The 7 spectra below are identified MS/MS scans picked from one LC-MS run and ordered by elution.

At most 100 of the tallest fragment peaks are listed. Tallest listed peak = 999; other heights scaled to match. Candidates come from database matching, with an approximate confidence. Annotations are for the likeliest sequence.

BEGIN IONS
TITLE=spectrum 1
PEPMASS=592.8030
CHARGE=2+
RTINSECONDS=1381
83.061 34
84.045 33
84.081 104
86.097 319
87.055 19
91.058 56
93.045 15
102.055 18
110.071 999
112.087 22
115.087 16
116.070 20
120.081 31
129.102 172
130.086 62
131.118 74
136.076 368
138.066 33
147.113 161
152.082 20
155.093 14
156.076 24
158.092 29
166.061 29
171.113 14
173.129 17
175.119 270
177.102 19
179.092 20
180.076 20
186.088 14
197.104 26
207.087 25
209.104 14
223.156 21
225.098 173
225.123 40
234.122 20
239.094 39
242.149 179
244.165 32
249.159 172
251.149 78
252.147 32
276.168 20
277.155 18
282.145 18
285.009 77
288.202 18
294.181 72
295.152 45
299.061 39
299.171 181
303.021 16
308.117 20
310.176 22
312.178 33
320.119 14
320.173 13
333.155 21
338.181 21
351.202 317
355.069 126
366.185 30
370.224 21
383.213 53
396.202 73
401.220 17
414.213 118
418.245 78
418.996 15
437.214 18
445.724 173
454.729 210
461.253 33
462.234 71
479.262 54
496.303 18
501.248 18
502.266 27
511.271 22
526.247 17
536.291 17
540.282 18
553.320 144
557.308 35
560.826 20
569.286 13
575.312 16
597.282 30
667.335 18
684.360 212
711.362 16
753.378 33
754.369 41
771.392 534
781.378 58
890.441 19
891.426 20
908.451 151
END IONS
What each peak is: [(86.10, "L/I immonium"), (110.07, "H immonium"), (112.09, "R-NH3 immonium"), (136.08, "Y immonium"), (158.09, "y1-NH3+"), (171.11, "internal-GL"), (175.12, "y1+"), (197.10, "internal-HS-CO"), (207.09, "internal-HS-H2O"), (209.10, "internal-AH"), (223.16, "internal-LH-CO"), (225.10, "internal-HS"), (242.15, "internal-GLA"), (249.16, "a2+"), (251.15, "internal-LH"), (277.16, "b2+"), (295.15, "y2-NH3+"), (312.18, "y2+"), (320.17, "internal-LHS-H2O"), (338.18, "internal-LHS"), (366.19, "y3-NH3+"), (383.21, "y3+"), (396.20, "b3-H2O+"), (414.21, "b3+"), (437.21, "b8++"), (445.72, "y8-H2O++"), (454.73, "y8++"), (496.30, "y4+"), (501.25, "b4+"), (502.27, "y9-H2O++"), (511.27, "y9++"), (536.29, "y5-NH3+"), (553.32, "y5+"), (667.34, "y6-NH3+"), (684.36, "y6+"), (753.38, "y7-H2O+"), (754.37, "y7-NH3+"), (771.39, "y7+"), (890.44, "y8-H2O+"), (891.43, "y8-NH3+"), (908.45, "y8+")]
Likeliest peptide: YLHSMGLAHR (prob. 0.99)
Monoisotopic mass: 1183.5920 Da
Precursor error: -0.5 ppm

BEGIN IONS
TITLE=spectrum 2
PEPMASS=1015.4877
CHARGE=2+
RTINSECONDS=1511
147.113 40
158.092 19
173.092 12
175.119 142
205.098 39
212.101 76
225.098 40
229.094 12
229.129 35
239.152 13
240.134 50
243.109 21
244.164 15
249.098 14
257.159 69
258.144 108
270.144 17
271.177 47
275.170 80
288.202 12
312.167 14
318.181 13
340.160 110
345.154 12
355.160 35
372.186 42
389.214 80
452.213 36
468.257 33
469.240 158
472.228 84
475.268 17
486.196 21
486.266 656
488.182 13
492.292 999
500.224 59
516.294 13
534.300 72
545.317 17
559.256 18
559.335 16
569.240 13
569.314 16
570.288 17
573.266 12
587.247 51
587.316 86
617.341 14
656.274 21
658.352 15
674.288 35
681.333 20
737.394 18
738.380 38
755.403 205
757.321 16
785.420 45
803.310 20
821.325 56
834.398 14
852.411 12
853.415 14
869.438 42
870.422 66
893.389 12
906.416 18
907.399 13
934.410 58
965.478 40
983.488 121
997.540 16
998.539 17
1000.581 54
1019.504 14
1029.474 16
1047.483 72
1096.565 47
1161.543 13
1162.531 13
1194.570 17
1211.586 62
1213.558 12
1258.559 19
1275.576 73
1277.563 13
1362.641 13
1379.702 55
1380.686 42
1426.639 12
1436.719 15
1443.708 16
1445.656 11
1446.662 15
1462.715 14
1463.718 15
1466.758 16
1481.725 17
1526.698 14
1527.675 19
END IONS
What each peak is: [(147.11, "y1+"), (173.09, "internal-AT"), (212.10, "internal-NP"), (225.10, "internal-HS"), (229.09, "internal-NN"), (243.11, "internal-NQ"), (257.16, "y2-H2O+"), (258.14, "y2-NH3+"), (270.14, "internal-PAT"), (275.17, "y2+"), (340.16, "internal-PNQ"), (345.15, "b3-H2O+"), (372.19, "y3-NH3+"), (389.21, "y3+"), (468.26, "y4-H2O+"), (469.24, "y4-NH3+"), (472.23, "a4+"), (486.27, "y4+"), (500.22, "b4+"), (569.24, "b5-H2O+"), (569.31, "y5-H2O+"), (570.29, "y5-NH3+"), (587.25, "b5+"), (587.32, "y5+"), (656.27, "b6-H2O+"), (658.35, "y6+"), (674.29, "b6+"), (737.39, "y7-H2O+"), (738.38, "y7-NH3+"), (755.40, "y7+"), (757.32, "b7-CH4SO+"), (803.31, "b7-H2O+"), (821.33, "b7+"), (834.40, "y15++"), (852.41, "y8-NH3+"), (869.44, "y8+"), (906.42, "a8+"), (934.41, "b8+"), (965.48, "y9-H2O+"), (983.49, "y9+"), (1029.47, "b9-H2O+"), (1047.48, "b9+"), (1096.57, "y10+"), (1161.54, "b10+"), (1211.59, "b11-CH4SO+"), (1258.56, "b11-NH3+"), (1275.58, "b11+"), (1426.64, "b13-NH3+"), (1443.71, "y13+"), (1466.76, "y14-CH4SO+"), (1526.70, "b14-H2O+"), (1527.68, "b14-NH3+")]
Likeliest peptide: FSQHSSM(ox)LINNPATPNQK (prob. 0.99)
Monoisotopic mass: 2028.9687 Da
Precursor error: -3.9 ppm
Species: Saccharomyces cerevisiae

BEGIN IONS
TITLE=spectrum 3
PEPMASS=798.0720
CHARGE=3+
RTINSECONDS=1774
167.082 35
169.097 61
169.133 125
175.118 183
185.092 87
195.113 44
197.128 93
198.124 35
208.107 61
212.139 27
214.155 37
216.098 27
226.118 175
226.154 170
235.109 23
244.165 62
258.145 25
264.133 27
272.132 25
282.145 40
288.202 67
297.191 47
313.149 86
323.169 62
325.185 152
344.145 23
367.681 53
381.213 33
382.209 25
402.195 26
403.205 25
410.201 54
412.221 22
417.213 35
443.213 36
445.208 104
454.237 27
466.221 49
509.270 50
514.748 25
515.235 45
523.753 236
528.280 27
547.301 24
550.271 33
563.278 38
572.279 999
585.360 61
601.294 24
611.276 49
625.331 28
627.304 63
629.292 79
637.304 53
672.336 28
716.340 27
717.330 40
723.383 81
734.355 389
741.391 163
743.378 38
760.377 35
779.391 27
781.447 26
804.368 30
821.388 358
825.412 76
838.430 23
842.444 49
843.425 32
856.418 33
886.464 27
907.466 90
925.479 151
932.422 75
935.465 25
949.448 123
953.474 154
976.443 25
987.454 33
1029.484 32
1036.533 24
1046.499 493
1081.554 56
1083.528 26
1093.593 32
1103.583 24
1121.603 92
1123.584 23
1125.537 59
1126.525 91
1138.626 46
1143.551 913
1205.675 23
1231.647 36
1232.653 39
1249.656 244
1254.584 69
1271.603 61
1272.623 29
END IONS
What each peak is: [(167.08, "internal-PS-H2O"), (169.10, "b2+"), (169.13, "internal-PV-CO"), (175.12, "y1+"), (185.09, "internal-PS"), (195.11, "internal-PP"), (197.13, "internal-PV"), (198.12, "internal-QP-CO"), (216.10, "internal-QS"), (226.12, "internal-QP"), (226.15, "internal-PK"), (235.11, "internal-SF"), (264.13, "internal-PPS-H2O"), (272.13, "y2-NH3+"), (282.15, "internal-PPS"), (297.19, "b3+"), (313.15, "internal-PQS"), (323.17, "internal-QPP"), (325.19, "internal-PVQ"), (367.68, "y6++"), (381.21, "internal-PSPV"), (402.20, "y7-H2O++"), (403.21, "y3+"), (410.20, "internal-PPQS"), (412.22, "internal-SPVQ"), (445.21, "internal-PPSY"), (454.24, "b9-H2O++"), (466.22, "y8-H2O++"), (509.27, "internal-PSPVQ"), (514.75, "y9-H2O++"), (515.24, "y9-NH3++"), (523.75, "y9++"), (550.27, "y4+"), (563.28, "y10-H2O++"), (572.28, "y10++"), (625.33, "b12++"), (627.30, "y11-H2O++"), (629.29, "internal-PPSYPS"), (637.30, "y5+"), (716.34, "y6-H2O+"), (717.33, "y6-NH3+"), (723.38, "b7-H2O+"), (734.36, "y6+"), (741.39, "b7+"), (804.37, "y7-NH3+"), (821.39, "y7+"), (907.47, "b9-H2O+"), (925.48, "b9+"), (932.42, "y8-NH3+"), (949.45, "y8+"), (1046.50, "y9+"), (1103.58, "b11-H2O+"), (1121.60, "b11+"), (1125.54, "y10-H2O+"), (1126.53, "y10-NH3+"), (1143.55, "y10+"), (1231.65, "b12-H2O+"), (1232.65, "b12-H2O+ isotope"), (1249.66, "b12+"), (1254.58, "y11-NH3+"), (1271.60, "y11+")]
Likeliest peptide: APKPPSYPSPVQPPQSPSFNNR (prob. 0.99)
Monoisotopic mass: 2391.1971 Da
Precursor error: -1.2 ppm
Species: Saccharomyces cerevisiae

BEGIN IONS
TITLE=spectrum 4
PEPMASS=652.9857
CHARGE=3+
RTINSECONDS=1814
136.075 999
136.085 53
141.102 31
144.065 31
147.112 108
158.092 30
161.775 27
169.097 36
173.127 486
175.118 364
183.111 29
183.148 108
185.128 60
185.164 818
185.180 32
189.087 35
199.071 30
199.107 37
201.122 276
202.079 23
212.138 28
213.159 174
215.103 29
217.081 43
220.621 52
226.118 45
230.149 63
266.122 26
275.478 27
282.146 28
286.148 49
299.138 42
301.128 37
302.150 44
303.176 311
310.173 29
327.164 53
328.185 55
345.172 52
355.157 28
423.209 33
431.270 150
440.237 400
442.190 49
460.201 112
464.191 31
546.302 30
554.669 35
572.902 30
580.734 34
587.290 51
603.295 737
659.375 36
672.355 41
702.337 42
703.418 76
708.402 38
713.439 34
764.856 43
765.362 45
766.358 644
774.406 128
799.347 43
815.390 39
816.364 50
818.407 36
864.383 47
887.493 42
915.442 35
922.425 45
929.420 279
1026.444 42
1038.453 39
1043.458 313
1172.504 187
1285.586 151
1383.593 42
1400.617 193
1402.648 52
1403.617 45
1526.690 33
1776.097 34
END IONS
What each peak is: [(136.08, "Y immonium"), (158.09, "y1-NH3+"), (175.12, "y1+"), (185.16, "a2+"), (189.09, "internal-DT-CO"), (199.07, "internal-DT-H2O"), (212.14, "internal-TK-H2O"), (213.16, "b2+"), (215.10, "internal-VD"), (217.08, "internal-DT"), (220.62, "y3++"), (230.15, "internal-TK"), (266.12, "internal-HQ"), (286.15, "y2-NH3+"), (301.13, "internal-YH"), (302.15, "y4++"), (303.18, "y2+"), (310.17, "b3-H2O+"), (327.16, "internal-DTK-H2O"), (328.19, "b3+"), (345.17, "internal-DTK"), (423.21, "y3-NH3+"), (440.24, "y3+"), (460.20, "internal-DTKD"), (464.19, "internal-YYH"), (587.29, "b10-H2O++"), (603.30, "y4+"), (672.36, "b6+"), (764.86, "y11++"), (765.36, "y11++ isotope"), (766.36, "y5+"), (815.39, "y12++"), (864.38, "y13-NH3++"), (922.43, "y14++"), (929.42, "y6+"), (1026.44, "y7-NH3+"), (1043.46, "y7+"), (1172.50, "y8+"), (1285.59, "y9+"), (1383.59, "y10-NH3+"), (1400.62, "y10+")]
Likeliest peptide: LVDTKDLENYYYHQR (prob. 0.99)
Monoisotopic mass: 1955.9377 Da
Precursor error: -1.3 ppm
Species: Saccharomyces cerevisiae

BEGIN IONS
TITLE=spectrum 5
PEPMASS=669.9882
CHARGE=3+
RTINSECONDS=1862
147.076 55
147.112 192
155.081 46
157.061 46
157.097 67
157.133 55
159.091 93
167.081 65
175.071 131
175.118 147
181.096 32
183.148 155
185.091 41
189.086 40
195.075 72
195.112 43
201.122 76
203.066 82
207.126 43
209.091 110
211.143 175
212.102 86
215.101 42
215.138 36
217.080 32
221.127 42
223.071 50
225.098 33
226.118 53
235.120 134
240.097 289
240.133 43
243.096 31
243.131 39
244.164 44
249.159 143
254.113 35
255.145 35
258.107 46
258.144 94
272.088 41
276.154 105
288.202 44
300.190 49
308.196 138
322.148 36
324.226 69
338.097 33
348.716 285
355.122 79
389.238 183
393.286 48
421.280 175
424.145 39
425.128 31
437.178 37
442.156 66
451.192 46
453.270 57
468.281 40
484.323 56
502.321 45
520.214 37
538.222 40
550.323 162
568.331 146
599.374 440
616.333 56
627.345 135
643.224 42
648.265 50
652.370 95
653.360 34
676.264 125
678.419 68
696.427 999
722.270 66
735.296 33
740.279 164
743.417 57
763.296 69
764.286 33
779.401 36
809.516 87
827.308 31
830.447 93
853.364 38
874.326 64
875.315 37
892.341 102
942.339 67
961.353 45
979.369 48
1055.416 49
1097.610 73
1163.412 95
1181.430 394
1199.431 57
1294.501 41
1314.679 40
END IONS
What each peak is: [(147.08, "internal-SS-CO"), (147.11, "y1+"), (157.06, "internal-SS-H2O"), (157.10, "internal-SP-CO"), (167.08, "internal-SP-H2O"), (175.07, "internal-SS"), (183.15, "internal-LP-CO"), (185.09, "internal-SP"), (189.09, "internal-SE-CO"), (195.11, "internal-PP"), (203.07, "internal-DS"), (211.14, "internal-LP"), (215.14, "internal-LE-CO"), (217.08, "internal-SE"), (225.10, "internal-HS"), (235.12, "internal-PH"), (240.10, "b2-H2O+"), (243.13, "internal-LE"), (258.11, "b2+"), (258.14, "y2-H2O+"), (276.15, "y2+"), (300.19, "y5++"), (308.20, "internal-LPP"), (322.15, "internal-SPH"), (324.23, "internal-PIL"), (348.72, "y6++"), (355.12, "b3-H2O+"), (389.24, "y3+"), (421.28, "internal-LPPI"), (437.18, "internal-DSPH"), (442.16, "b4-H2O+"), (451.19, "internal-PHSE"), (453.27, "internal-PILE"), (502.32, "y4+"), (538.22, "internal-PHSES"), (550.32, "internal-PPILE"), (599.37, "y5+"), (676.26, "b6-H2O+"), (678.42, "y6-H2O+"), (696.43, "y6+"), (763.30, "b7-H2O+"), (764.29, "b7-NH3+"), (809.52, "y7+"), (892.34, "b8-H2O+"), (979.37, "b9-H2O+"), (1181.43, "b11-H2O+"), (1199.43, "b11+"), (1294.50, "b12-H2O+"), (1314.68, "y12+")]
Likeliest peptide: EQDSPHSESSDLPPILEK (prob. 0.99)
Monoisotopic mass: 2006.9433 Da
Precursor error: -0.3 ppm
Species: Saccharomyces cerevisiae

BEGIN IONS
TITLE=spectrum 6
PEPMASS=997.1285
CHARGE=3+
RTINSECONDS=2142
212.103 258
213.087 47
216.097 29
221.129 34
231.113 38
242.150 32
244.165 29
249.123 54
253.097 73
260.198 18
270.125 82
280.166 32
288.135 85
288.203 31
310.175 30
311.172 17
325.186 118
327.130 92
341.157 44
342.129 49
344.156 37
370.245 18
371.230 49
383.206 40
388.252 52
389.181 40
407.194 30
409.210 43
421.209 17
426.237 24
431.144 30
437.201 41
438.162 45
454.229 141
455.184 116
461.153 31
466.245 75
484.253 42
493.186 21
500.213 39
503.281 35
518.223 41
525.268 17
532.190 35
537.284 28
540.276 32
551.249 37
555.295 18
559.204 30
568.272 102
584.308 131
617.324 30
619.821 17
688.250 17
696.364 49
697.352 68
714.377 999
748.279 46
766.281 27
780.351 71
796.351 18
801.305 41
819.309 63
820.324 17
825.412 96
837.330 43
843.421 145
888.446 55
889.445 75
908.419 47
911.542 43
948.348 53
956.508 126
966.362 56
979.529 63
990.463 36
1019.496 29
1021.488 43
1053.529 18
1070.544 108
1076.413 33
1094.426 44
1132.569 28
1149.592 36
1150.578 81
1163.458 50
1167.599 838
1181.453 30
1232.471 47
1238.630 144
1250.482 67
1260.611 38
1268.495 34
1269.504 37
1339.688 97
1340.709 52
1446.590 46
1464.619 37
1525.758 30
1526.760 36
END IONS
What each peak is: [(212.10, "internal-PN"), (216.10, "internal-QS"), (221.13, "internal-TF-CO"), (231.11, "internal-TF-H2O"), (242.15, "internal-QL"), (249.12, "internal-TF"), (260.20, "y2+"), (288.14, "b3-H2O+"), (325.19, "internal-PNL"), (327.13, "internal-PND"), (370.25, "y3-H2O+"), (371.23, "y3-NH3+"), (383.21, "internal-PVW"), (388.25, "y3+"), (389.18, "b4-H2O+"), (407.19, "b4+"), (454.23, "internal-PNLE"), (461.15, "internal-TEDD"), (484.25, "internal-PVWT"), (503.28, "y4+"), (518.22, "b5-H2O+"), (555.30, "internal-PVWTA"), (568.27, "internal-PNDQL"), (584.31, "y10++"), (617.32, "y5+"), (619.82, "y11++"), (696.36, "y6-H2O+"), (697.35, "y6-NH3+"), (714.38, "y6+"), (748.28, "b7-H2O+"), (766.28, "b7+"), (819.31, "b8-H2O+"), (825.41, "y7-H2O+"), (837.33, "b8+"), (843.42, "y7+"), (948.35, "b9-H2O+"), (956.51, "y8+"), (966.36, "b9+"), (1053.53, "y9-NH3+"), (1070.54, "y9+"), (1076.41, "b10-H2O+"), (1094.43, "b10+"), (1149.59, "y10-H2O+"), (1150.58, "y10-NH3+"), (1163.46, "b11-H2O+"), (1167.60, "y10+"), (1181.45, "b11+"), (1238.63, "y11+"), (1250.48, "b12-H2O+"), (1268.50, "b12+"), (1269.50, "b12+ isotope"), (1339.69, "y12+"), (1446.59, "b14-H2O+"), (1464.62, "b14+"), (1525.76, "y13+"), (1526.76, "y13+ isotope")]
Likeliest peptide: GTFTEDDAEQSSPVWTAPNLEPNDQLK (prob. 0.99)
Monoisotopic mass: 2988.3625 Da
Precursor error: +0.4 ppm
Species: Saccharomyces cerevisiae

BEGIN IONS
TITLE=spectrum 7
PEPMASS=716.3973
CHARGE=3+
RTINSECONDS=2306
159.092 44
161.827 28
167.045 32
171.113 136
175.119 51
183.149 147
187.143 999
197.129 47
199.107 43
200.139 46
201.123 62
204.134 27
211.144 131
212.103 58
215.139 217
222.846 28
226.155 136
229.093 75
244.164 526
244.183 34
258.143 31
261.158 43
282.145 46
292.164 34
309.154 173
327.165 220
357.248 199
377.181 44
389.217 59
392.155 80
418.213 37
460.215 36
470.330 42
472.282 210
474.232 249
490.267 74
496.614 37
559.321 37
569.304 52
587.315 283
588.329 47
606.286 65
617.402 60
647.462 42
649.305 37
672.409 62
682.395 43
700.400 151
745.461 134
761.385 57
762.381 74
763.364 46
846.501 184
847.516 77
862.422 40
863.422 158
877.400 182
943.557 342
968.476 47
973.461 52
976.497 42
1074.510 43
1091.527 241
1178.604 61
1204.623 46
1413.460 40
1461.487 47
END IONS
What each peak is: [(171.11, "internal-PT-CO"), (183.15, "internal-LP-CO"), (187.14, "a2+"), (197.13, "b2-H2O+"), (199.11, "internal-PT"), (211.14, "internal-LP"), (215.14, "b2+"), (226.16, "y2-H2O+"), (229.09, "internal-NN"), (244.16, "y2+"), (258.14, "internal-KE"), (261.16, "internal-FI"), (292.16, "internal-YK"), (309.15, "internal-PTQ-H2O"), (327.17, "internal-PTQ"), (357.25, "y3+"), (377.18, "internal-TQF"), (389.22, "internal-QFI"), (392.16, "internal-NNY"), (470.33, "y4+"), (472.28, "y8++"), (474.23, "internal-PTQF"), (490.27, "internal-TQFI"), (587.32, "internal-PTQFI"), (606.29, "b5+"), (617.40, "y5+"), (700.40, "internal-PTQFIL"), (745.46, "y6+"), (846.50, "y7+"), (863.42, "b7+"), (943.56, "y8+"), (976.50, "b8+"), (1074.51, "b9-NH3+"), (1091.53, "b9+"), (1204.62, "b10+")]
Likeliest peptide: TLNNYKEIDLPTQFILPK (prob. 0.99)
Monoisotopic mass: 2146.1674 Da
Precursor error: +1.2 ppm
Species: Saccharomyces cerevisiae

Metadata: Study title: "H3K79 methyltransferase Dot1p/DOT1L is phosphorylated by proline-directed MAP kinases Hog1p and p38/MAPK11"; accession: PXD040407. Taxonomy: Saccharomyces cerevisiae. The study maps sites on the H3K79 methyltransferase Dot1p that are phosphorylated by the MAP kinase Hog1p, using in vitro kinase assays with dead-kinase controls (Hog1p-K52R, Hog1p-D144A) to rule out co-purified kinases. This entry holds one run: Dot1p purified from a yeast hog1 slt2 double-knockout strain. Peptides analysed by nano-LC-MS/MS with HCD on an Orbitrap (Q Exactive). Conditions of this sample: material: purified Dot1p protein (gel band). Digestion: trypsin. The data come from Q Exactive HF.